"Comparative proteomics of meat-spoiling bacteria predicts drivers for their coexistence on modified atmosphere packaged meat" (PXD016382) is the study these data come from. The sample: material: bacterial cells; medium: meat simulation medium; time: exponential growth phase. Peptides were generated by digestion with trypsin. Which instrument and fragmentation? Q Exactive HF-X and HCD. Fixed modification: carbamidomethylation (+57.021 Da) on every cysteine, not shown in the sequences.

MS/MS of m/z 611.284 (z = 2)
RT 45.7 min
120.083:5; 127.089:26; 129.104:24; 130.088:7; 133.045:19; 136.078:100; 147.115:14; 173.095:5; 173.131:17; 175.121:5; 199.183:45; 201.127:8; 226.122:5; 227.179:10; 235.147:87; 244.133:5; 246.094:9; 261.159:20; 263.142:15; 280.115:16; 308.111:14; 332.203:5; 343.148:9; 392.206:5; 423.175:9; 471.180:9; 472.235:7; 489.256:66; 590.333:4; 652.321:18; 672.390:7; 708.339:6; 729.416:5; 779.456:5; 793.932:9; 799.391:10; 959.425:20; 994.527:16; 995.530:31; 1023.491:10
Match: YVCFYPMNK (prob. 0.99)
Modifications: only the fixed ones
Chemical formula: C57H80N12O14S2
Calculated mass: 1220.5358 Da
Share of listed intensity explained: 66%
Bonds covered: 6 of 8
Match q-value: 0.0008
From protein: Coproheme decarboxylase (hemQ, A0A1D2LJE6)
Protein positions: 139-147
Species: Brochothrix thermosphacta
Order not shown by the fragments: Y1-V2, P6-M7
Fragment annotation:
imm Y	136.078
a2	235.147
y4	489.256
y1-H2O	129.104
y7	959.425
y2	261.159
imm C(cam)	133.045
y5	652.321
int(CF-CO)	280.115
b2	263.142
int(CF)	308.111
y1	147.115
y6	799.391
int(MN)	246.094
b3	423.175
int(PMN)	343.148
y1-NH3	130.088
imm F	120.083
y2-NH3	244.133